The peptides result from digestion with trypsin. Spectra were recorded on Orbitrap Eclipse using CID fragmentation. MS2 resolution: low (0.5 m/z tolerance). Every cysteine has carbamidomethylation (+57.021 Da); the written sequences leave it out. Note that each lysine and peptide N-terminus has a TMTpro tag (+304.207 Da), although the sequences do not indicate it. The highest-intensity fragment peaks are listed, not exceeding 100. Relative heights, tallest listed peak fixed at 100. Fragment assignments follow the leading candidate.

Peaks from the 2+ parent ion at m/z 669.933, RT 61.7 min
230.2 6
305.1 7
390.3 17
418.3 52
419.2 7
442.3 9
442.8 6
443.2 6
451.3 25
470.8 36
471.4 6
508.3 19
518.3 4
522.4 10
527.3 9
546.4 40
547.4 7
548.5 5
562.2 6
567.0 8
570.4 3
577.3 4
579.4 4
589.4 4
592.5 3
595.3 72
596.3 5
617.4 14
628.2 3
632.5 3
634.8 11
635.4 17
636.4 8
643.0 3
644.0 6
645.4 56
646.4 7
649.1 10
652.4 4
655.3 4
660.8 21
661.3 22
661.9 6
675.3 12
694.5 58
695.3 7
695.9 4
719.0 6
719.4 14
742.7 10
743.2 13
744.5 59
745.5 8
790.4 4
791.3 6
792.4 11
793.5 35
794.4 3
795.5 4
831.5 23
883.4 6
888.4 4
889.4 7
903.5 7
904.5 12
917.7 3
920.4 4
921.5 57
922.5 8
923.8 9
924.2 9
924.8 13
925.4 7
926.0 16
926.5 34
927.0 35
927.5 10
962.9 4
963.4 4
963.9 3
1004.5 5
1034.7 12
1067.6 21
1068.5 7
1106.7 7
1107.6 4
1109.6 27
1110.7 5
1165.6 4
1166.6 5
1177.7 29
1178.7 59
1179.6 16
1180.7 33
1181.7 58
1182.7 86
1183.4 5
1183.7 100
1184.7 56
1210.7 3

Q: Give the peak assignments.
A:
390.3  a1
418.3  b1
419.2  b1+i
451.3  y1
508.3  y2
518.3  a2
546.4  b2
547.4  b2+i
577.3  y3-H2O
595.3  y3
596.3  y3+i
617.4  a3
645.4  b3
646.4  b3+i
660.8  precursor-H2O²⁺
694.5  y4
744.5  b4
745.5  b4+i
793.5  y5
794.4  y5+i
831.5  b5
903.5  y6-H2O
904.5  y6-NH3
921.5  y6
922.5  y6+i

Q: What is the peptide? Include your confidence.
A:
  LQVVSGK	0.99

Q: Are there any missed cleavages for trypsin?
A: It has none.

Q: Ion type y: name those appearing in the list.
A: y1, y2, y3, y4, y5 and y6.